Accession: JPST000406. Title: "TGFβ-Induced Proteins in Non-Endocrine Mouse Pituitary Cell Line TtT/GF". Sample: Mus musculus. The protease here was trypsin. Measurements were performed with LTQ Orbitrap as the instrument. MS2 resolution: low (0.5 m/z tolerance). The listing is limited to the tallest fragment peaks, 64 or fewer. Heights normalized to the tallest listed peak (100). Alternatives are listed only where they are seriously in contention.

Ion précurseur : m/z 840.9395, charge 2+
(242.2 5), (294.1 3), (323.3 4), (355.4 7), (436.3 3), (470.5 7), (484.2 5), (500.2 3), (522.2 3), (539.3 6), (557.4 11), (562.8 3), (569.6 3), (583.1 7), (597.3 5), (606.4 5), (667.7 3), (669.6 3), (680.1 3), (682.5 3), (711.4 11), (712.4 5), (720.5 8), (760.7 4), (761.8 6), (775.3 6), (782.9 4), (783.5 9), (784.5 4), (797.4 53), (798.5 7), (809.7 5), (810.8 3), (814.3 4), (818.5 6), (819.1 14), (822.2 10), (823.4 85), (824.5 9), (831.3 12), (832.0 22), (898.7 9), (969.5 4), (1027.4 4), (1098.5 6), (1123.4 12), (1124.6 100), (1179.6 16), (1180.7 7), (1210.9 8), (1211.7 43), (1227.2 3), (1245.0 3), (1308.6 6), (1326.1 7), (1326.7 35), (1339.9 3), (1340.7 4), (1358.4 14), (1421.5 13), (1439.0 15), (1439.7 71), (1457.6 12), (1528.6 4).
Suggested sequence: LQLDSPEDAEFIVAK[Label:13C(6)], almost certain, 99%
Modified residues: a heavy SILAC label on K15
Calculated mass: 1679.8713 Da
Cleavages seen: 12 of 14
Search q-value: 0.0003
Species: Mus musculus
Measured neutral mass: 1679.864 Da
Order not shown by the fragments: L1-Q2, D8-A9
Annotation: b(2) at 242.2 | y(3) at 323.3 | b(3) at 355.4 | y(4) at 436.3 | b(4) at 470.5 | b(5)-H2O at 539.3 | b(5) at 557.4 | y(10)^2+ at 562.8 | y(11)^2+ at 606.4 | y(13)-H2O^2+ at 711.4 | y(13)^2+ at 720.5 | y(7) or b(7) at 783.5 | prec-H2O^2+ at 832.0 | y(8) at 898.7 | b(9) at 969.5 | y(9) at 1027.4 | b(10) at 1098.5 | y(10) at 1124.6 | y(11) at 1211.7 | y(12)-H2O at 1308.6 | y(12) at 1326.7 | b(12)-H2O at 1340.7 | b(12) at 1358.4 | y(13) at 1439.7 | b(13) at 1457.6 | b(14) at 1528.6